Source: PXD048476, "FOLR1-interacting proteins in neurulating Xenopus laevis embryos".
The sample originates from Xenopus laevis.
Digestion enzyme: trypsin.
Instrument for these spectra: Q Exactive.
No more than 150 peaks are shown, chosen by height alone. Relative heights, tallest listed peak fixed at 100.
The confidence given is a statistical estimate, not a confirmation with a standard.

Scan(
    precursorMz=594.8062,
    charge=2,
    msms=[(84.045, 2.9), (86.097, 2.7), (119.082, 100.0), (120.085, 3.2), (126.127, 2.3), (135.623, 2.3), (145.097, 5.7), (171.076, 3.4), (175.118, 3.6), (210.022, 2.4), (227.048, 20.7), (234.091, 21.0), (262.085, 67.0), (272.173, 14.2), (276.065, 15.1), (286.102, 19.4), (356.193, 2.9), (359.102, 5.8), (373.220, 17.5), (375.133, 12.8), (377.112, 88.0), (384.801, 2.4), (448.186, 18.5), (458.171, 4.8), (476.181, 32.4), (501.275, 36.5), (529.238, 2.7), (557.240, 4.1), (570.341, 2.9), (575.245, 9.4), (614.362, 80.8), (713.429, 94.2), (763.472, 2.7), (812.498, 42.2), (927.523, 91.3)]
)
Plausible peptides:
1. TC(cam)DVVIQTPR	firm, 99%
Molecular formula: C49H85N15O17S; Precursor mass error: +0.8 ppm; Share of listed intensity explained: 80%; Organism: Xenopus laevis; Observed mass: 1187.598 Da; Residues whose order the peaks leave open: T1-C2
Matched peaks:
y6: 713.429
y8: 927.523
b3: 377.112
y5: 614.362
b2: 262.085
y7: 812.498
y4: 501.275
b4: 476.181
a2: 234.091
a4: 448.186
y3: 373.220
int(C(cam)D): 276.065
y2: 272.173
int(C(cam)DV): 375.133
b5: 575.245
b3-H2O: 359.102
b4-H2O: 458.171
b5-H2O: 557.240
y1: 175.118
immonium Q-NH3: 84.045
y3-NH3: 356.193
immonium L/I: 86.097